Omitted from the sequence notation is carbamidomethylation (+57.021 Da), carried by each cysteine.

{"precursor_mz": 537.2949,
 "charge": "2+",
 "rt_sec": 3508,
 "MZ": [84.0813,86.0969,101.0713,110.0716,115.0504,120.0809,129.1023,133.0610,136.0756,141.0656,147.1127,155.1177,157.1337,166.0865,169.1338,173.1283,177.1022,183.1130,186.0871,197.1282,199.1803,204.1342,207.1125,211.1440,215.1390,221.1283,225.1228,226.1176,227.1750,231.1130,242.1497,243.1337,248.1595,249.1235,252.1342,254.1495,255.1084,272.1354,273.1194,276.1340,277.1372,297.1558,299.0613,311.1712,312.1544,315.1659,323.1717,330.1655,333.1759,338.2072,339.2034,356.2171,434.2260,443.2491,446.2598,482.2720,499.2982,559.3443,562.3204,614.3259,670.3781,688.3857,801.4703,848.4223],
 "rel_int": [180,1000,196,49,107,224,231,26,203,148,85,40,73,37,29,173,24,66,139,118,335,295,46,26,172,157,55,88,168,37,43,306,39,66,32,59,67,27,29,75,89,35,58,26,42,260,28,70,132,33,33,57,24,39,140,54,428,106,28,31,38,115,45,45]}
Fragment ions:
86.10 → immonium L/I
204.13 → y2
315.17 → y3-18
129.10 → y1-18
84.08 → immonium K-17
446.26 → y4
186.09 → b3
333.18 → y3
688.39 → y6
115.05 → b2
559.34 → y5
147.11 → y1
330.17 → int(SLE)
255.11 → b4-18
356.22 → int(LEL)
801.47 → y7
312.15 → int(SLE-18)
443.25 → int(SLEL)
670.38 → y6-18
338.21 → int(LEL-18)
273.12 → b4
Assignment: GGASLELLEGK, probability 0.99
Formula: C46H80N12O17
Monoisotopic mass: 1072.5764 Da
Precursor mass error: -1.1 ppm
Backbone bonds with an ion: 9 of 10
Termini: one end was not made by the enzyme

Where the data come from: Organism(s): Saccharomyces cerevisiae. Conditions of this sample: medium: YPD. enzyme=trypsin. For these measurements the instrument was Q Exactive HF.